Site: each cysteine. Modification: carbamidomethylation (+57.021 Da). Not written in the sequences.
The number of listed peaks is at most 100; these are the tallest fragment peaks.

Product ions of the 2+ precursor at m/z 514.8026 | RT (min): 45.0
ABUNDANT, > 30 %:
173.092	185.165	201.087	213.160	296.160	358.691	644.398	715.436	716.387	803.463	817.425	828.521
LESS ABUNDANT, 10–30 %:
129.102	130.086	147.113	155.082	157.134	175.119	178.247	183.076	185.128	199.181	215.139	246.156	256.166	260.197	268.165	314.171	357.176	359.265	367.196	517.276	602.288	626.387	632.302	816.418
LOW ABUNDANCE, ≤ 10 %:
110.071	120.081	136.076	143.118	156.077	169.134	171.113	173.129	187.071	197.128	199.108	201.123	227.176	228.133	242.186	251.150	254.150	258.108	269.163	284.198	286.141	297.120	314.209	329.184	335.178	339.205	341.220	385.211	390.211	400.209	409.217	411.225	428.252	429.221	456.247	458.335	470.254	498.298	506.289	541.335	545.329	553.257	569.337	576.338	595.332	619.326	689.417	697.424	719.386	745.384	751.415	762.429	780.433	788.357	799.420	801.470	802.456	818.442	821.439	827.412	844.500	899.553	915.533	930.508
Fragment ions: y1 at 147.113, y2 at 260.197, y3 at 359.265, y4 at 458.335, y6 at 644.398, y7 at 715.436, y8 at 828.521, y9 at 899.553, b2 at 201.087, b3 at 314.171, b4 at 385.211, y1-H2O at 129.102, y1-NH3 at 130.086, y2-H2O at 242.186, y6-H2O at 626.387, y7-H2O at 697.424, b2-H2O at 183.076, b3-H2O at 296.160, b4-H2O at 367.196, b6-H2O at 553.257, a2 at 173.092, precursor-NH3 2+ at 506.289, ALA internal at 256.166, AEG internal at 258.108, EGV internal at 286.141, AEGV internal at 357.176
Ranked matches:
1) EALAEGVVLK (very high)
Theoretical neutral mass: 1027.5914 Da; Precursor error: -0.7 ppm; Explained intensity: 42%; Bond coverage: 8 of 9; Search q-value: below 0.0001; Observed mass: 1027.591 Da; Order taken from the database: E5-G6
Probable co-eluting peptide: VLALDGVDAR/2 at m/z 514.79, with y1 at 175.119, b2 at 213.160, y2 at 246.156, b3 at 284.198, y5 at 517.276, y6 at 632.302, y7 at 745.384, y8 at 816.418

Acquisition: The origin of the sample is Moorella thermoacetica ATCC 39073. Experimental condition: strain: ATCC 39073. Proteolysis was carried out with trypsin. Precursors were fragmented using HCD; instrument: Orbitrap Fusion Lumos.